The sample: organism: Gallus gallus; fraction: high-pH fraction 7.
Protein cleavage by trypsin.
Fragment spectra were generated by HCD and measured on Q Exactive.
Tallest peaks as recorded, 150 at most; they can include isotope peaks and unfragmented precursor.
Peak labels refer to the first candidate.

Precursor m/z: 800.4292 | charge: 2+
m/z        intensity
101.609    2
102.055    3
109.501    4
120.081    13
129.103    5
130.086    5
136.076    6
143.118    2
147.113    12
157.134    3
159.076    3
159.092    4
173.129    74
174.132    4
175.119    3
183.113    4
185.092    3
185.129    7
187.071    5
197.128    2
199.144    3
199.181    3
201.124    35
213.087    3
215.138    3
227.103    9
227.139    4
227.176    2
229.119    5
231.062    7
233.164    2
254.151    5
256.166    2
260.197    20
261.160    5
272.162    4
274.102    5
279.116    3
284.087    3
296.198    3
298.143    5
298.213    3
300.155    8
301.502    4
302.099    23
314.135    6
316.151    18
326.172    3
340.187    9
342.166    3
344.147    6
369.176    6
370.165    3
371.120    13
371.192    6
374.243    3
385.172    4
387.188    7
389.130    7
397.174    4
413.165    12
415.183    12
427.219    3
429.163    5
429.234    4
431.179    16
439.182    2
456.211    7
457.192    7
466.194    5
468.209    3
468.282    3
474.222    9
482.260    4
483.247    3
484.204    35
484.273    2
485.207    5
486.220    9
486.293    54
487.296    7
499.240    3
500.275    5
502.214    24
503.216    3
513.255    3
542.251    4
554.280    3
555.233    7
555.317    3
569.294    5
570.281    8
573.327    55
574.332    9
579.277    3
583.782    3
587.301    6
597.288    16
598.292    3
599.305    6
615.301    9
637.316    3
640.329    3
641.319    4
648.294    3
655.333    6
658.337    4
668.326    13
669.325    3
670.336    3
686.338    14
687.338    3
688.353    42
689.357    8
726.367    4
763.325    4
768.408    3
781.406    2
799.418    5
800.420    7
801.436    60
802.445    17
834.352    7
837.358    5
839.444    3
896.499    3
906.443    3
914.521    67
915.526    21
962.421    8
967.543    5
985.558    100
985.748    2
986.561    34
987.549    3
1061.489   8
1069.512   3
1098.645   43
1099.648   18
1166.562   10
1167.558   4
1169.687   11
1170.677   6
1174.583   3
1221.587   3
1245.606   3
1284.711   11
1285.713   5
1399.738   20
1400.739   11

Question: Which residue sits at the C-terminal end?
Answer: Lysine [K].

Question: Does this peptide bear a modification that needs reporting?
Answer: No reportable modification.

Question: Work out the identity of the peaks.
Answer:
- y1, 147.113
- y2, 260.197
- y4, 486.293
- y5, 573.327
- y6, 688.353
- y8, 914.521
- y9, 985.558
- y10, 1098.645
- y11, 1169.687
- y12, 1284.711
- y13, 1399.738
- b2, 201.124
- b3, 316.151
- b4, 431.179
- b5, 502.214
- b6, 615.301
- b7, 686.338
- y1-H2O, 129.103
- y1-NH3, 130.086
- y4-H2O, 468.282
- y5-H2O, 555.317
- y9-H2O, 967.543
- y9-H2O^2+, 484.273
- b2-H2O, 183.113
- b3-H2O, 298.143
- b4-H2O, 413.165
- b5-H2O, 484.204
- b6-H2O, 597.288
- b7-H2O, 668.326
- b8-H2O, 781.406
- a2, 173.129
- a5, 474.222
- a6, 587.301
- internal-AL-CO, 157.134
- internal-DA-CO, 159.076
- internal-SP, 185.092
- internal-AL, 185.129
- internal-DA, 187.071
- internal-LL-CO, 199.181
- internal-PE, 227.103
- internal-LL, 227.176
- internal-LD, 229.119
- internal-DD, 231.062
- internal-ALA, 256.166
- internal-LAL, 298.213
- internal-DAL, 300.155
- internal-DDA, 302.099
- internal-SPE, 314.135
- internal-PEL, 340.187
- internal-LDD, 344.147
- internal-DALA, 371.192
- internal-LDDA, 415.183
- internal-SPEL, 427.219
- internal-DSPE, 429.163
- internal-LLDS, 429.234
- Imm-E, 102.055
- a2 13C, 174.132
- b5-H2O 13C, 485.207
- y4 13C, 487.296
- b5 13C, 503.216
- y5 13C, 574.332
- b6-H2O 13C, 598.292
- b7-H2O 13C, 669.325
- b7 13C, 687.338
- y6 13C, 689.357
- y8 13C, 915.526
- y9 13C, 986.561
- y10 13C, 1099.648
- y12 13C, 1285.713
- y13 13C, 1400.739

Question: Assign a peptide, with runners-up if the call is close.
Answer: SLDDALALLDSPELK, probability 99%
Likely co-fragmented peptide: C[Carbamidomethyl]PPYTAFLGNLPYDVTEDSIK/3 at m/z 800.72, with b7 837.358, y8 906.443, y9 1069.512, y10 1166.562